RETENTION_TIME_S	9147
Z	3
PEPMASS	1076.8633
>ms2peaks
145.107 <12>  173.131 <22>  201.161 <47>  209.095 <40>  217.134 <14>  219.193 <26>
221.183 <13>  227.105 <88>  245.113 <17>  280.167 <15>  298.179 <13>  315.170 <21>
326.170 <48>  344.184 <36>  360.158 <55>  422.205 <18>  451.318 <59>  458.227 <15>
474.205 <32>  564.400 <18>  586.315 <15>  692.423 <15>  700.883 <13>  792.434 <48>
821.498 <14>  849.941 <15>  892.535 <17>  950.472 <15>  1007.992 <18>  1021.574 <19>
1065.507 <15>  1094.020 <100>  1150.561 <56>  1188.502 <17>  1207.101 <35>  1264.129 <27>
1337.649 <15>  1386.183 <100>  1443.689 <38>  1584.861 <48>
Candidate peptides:
#1 (+42.01)-TTVNPFDLLGDDAEDPSHQIEAEQLK(+304.21): 0.90
Precursor error: -3.0 ppm | Intensity explained: 43% | Backbone bonds with an ion: 12 of 25 | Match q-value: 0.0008 | Source protein: Hyaluronan/mRNA-binding protein domain-containing protein (LLUT_LOCUS3936, A0AAV1W1F3) | Position in protein: 2-27 | Neutral mass: 3227.568 Da
Fragment annotation: 1386.183 [y22++]; 227.105 [b2-H2O]; 451.318 [y1]; 326.170 [b3-H2O]; 792.434 [y11++]; 344.184 [b3]; 1264.129 [y20++]; 1021.574 [y6]; 564.400 [y2]; 245.113 [b2]; 892.535 [y5]; 1337.649 [y21++]; 458.227 [b4]; 849.941 [y12++]; 821.498 [y4]

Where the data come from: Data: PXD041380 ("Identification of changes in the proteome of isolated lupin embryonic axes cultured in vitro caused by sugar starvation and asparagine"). The study's record names Lupinus albus and Lupinus mutabilis. Recorded for this sample: material: embryonic axes; time: 96 h in vitro culture; medium: Heller medium. Proteins were subjected to digestion with trypsin. The instrument in this experiment was Q Exactive.